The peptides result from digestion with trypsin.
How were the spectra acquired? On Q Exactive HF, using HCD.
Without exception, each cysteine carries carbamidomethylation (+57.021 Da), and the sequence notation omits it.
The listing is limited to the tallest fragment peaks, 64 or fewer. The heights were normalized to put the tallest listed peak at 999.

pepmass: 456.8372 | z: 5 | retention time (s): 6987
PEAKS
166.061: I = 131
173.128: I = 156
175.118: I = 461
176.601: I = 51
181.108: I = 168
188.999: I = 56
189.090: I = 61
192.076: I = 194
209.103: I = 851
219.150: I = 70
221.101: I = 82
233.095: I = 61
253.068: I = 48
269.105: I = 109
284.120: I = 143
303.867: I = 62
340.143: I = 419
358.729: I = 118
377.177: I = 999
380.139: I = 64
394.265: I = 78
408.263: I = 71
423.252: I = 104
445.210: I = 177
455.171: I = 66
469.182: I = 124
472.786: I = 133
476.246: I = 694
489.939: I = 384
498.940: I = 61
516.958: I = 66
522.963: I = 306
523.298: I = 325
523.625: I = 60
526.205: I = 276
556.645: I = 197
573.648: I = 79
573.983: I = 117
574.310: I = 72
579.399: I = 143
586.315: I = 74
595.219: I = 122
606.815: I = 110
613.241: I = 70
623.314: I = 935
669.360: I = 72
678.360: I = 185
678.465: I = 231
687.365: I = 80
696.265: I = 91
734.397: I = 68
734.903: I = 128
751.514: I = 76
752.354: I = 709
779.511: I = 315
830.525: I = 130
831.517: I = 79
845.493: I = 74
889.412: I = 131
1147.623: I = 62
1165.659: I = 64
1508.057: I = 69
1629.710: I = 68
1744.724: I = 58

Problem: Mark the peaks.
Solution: 377.177: y3, 623.314: y5, 209.103: b2, 752.354: y6, 476.246: y4, 175.118: y1, 340.143: b3, 489.939: y12+++, 523.298: y13+++ isotope, 522.963: y13+++, 526.205: b5, 556.645: y14+++, 445.210: y7++, 181.108: a2, 889.412: y7, 469.182: b4, 606.815: y10++, 269.105: internal HM, 687.365: b13-H2O++, 613.241: b6, 734.397: y12++, 455.171: internal HMEG, 189.090: y3++

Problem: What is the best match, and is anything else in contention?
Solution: AHMEGSTVVRPLLHEFVSDR
Estimated probability: 0.99

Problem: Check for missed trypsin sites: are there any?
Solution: No missed sites.